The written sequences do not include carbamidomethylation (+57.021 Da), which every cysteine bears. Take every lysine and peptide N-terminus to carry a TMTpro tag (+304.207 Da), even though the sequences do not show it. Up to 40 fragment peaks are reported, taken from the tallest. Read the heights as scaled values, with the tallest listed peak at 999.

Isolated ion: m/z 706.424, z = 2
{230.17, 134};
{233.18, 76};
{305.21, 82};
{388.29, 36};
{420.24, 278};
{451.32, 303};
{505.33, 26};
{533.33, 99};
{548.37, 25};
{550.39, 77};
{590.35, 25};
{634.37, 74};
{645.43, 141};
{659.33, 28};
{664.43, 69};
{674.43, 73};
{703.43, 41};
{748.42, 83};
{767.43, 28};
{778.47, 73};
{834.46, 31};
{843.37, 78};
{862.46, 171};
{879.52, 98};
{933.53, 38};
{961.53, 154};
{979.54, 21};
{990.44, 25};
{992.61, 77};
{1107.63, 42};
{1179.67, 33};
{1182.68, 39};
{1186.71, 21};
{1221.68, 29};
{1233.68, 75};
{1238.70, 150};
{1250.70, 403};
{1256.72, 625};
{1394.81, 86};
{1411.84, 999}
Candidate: DITNNVK
Confidence: 99%
Matched intensity: 55%
Cleavages seen: 6 of 6
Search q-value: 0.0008
Protein match: Collagen alpha-3(VI) chain isoform X1 (COL6A3, A0A9F5IM57)
Protein positions: 504-510
Fragment matches:
{230.17, 134} (?);
{233.18, 76} (?);
{305.21, 82} (tag ion);
{388.29, 36} (?);
{420.24, 278} (b1);
{451.32, 303} (y1);
{505.33, 26} (a2);
{533.33, 99} (b2);
{548.37, 25} (?);
{550.39, 77} (y2);
{590.35, 25} (?);
{634.37, 74} (b3);
{645.43, 141} (?);
{659.33, 28} (?);
{664.43, 69} (y3);
{674.43, 73} (?);
{703.43, 41} (?);
{748.42, 83} (b4);
{767.43, 28} (?);
{778.47, 73} (y4);
{834.46, 31} (a5);
{843.37, 78} (?);
{862.46, 171} (b5);
{879.52, 98} (y5);
{933.53, 38} (a6);
{961.53, 154} (b6);
{979.54, 21} (?);
{990.44, 25} (?);
{992.61, 77} (y6);
{1107.63, 42} (?);
{1179.67, 33} (?);
{1182.68, 39} (?);
{1186.71, 21} (?);
{1221.68, 29} (?);
{1233.68, 75} (?);
{1238.70, 150} (?);
{1250.70, 403} (?);
{1256.72, 625} (?);
{1394.81, 86} (?);
{1411.84, 999} (precursor)

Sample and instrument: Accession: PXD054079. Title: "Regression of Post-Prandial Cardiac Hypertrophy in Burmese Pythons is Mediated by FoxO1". The biological source of the sample is Python bivittatus. Experimental condition: material: heart ventricle tissue; mixed: pooled feeding timepoints (TMT multiplex). The proteins were cleaved with trypsin. Analysis was carried out on Q Exactive HF-X. Where isotope peaks gave a fragment's charge, it was converted to its singly charged m/z.